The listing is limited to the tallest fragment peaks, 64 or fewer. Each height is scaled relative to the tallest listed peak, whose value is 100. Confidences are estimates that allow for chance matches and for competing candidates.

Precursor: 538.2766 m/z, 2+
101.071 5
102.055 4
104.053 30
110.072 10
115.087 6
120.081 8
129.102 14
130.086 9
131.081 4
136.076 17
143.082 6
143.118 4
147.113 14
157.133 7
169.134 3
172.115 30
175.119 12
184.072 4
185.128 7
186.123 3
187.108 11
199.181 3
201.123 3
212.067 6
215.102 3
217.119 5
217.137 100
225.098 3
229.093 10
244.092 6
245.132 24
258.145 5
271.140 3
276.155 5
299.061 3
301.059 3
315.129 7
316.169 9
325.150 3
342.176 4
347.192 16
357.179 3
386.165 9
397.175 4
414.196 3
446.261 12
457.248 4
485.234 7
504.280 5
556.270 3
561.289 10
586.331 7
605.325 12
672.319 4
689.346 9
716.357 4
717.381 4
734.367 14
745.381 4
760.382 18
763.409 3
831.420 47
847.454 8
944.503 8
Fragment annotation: [(101.071, "immonium Q"), (102.055, "immonium E"), (104.053, "immonium M"), (115.087, "int. AA-CO"), (129.102, "y1-H2O"), (130.086, "y1-NH3"), (143.082, "int. AA"), (147.113, "y1"), (157.133, "int. LA-CO"), (185.128, "int. LA"), (187.108, "int. DV-CO"), (215.102, "int. DV"), (217.137, "a2"), (244.092, "int. QD"), (245.132, "b2"), (258.145, "y2-H2O"), (271.140, "int. AAQ"), (276.155, "y2"), (315.129, "int. AQD"), (316.169, "b3"), (347.192, "y3"), (386.165, "int. AAQD"), (414.196, "int. AQDV"), (446.261, "y4"), (561.289, "y5"), (672.319, "y6-NH3"), (689.346, "y6"), (760.382, "y7"), (831.420, "y8"), (944.503, "y9")]
Proposed sequence: MLAAQDVAEK
Match confidence: firm
Bond coverage: 9 of 9; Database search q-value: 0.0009; Protein: Small ribosomal subunit protein uS11A (RpS14a, C0HKA0); Protein positions: 75-84; Organism: Drosophila melanogaster; Stretches of unproven order: none

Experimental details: Organism: Drosophila melanogaster. Proteins were cut into peptides with trypsin. Spectra were acquired by HCD fragmentation; the instrument was Q Exactive.